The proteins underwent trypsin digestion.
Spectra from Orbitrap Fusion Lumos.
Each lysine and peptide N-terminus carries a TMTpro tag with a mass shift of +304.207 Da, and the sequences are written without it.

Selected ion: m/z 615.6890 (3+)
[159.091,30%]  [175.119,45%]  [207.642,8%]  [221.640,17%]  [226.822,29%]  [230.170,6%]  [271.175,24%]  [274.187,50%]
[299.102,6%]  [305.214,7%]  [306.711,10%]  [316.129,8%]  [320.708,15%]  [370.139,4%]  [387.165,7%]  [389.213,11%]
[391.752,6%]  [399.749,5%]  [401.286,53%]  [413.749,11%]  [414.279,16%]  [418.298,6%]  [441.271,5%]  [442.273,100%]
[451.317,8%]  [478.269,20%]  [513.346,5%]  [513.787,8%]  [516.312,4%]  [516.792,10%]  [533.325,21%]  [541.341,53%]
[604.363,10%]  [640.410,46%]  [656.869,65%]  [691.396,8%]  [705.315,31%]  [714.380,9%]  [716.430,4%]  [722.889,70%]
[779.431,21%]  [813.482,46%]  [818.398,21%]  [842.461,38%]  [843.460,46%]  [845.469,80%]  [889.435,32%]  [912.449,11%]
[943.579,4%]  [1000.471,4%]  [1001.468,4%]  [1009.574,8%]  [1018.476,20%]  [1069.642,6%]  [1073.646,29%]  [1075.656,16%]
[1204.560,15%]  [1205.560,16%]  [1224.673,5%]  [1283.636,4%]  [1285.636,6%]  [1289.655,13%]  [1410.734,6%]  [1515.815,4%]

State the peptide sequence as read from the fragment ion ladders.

The precursor at m/z 615.6890, charge 3+, has a neutral mass of 1844.045 Da.

In the y series, reading runs from the C-terminus and begins at water plus a proton (19.018):
y1 175.119: +156.101 = R
y3 401.286: +226.167 = maybe L/I + L/I
y4 516.312: +115.026 = D
y6 716.430: +200.118 = a gap consistent with L/I + S, or T + V
y7 813.482: +97.052 = P
Going from the last y ion to the whole peptide (MH+): 1031.57 = a gap, left open

We read the b series from the N-terminus, starting from a proton (1.007):
b1 418.298: +417.291 = L/I with the terminal +304.21
b2 533.325: +115.027 = D
b3 604.363: +71.038 = A
b4 691.396: +87.033 = S

From b 691.396, y 813.482 and the neutral mass: 341.18 = a gap, left open

Putting the steps together: LDAS[341.18]P[200.118]D[226.167]R. This is not a full sequence. Any L could be I.

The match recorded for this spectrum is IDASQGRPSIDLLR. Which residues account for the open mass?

The gap of 341.18 is QGR, calculated 341.181.
The gap of 200.118 is SI, calculated 200.116.
The gap of 226.167 is LL, calculated 226.168.
The peptide's calculated mass is 1844.044 Da.

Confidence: high
Peak labels: 175.12 y1 +R, 401.29 y3 +LL, 516.31 y4 +D, 716.43 y6 +SI, 813.48 y7 +P, 656.87 y12(2+), 714.38 y13(2+) +D, 418.30 b1 +I, 533.33 b2 +D, 604.36 b3 +A, 691.40 b4 +S, 516.79 b7(2+) +QGR, 722.89 b11(2+), 779.43 b12(2+) +L, 271.18 y2-NH3, 1009.57 y9-NH3, 1224.67 y11-NH3, 1410.73 y13-NH3, 305.21 whole tag
Apparently also in the isolation window: HVVWEALSNDDVR (3+), giving 274.19 y2, 389.21 y3, 541.34 b2, 640.41 b3, 705.32 y6, 818.40 y7, 889.44 y8, 1018.48 y9, 1204.56 y10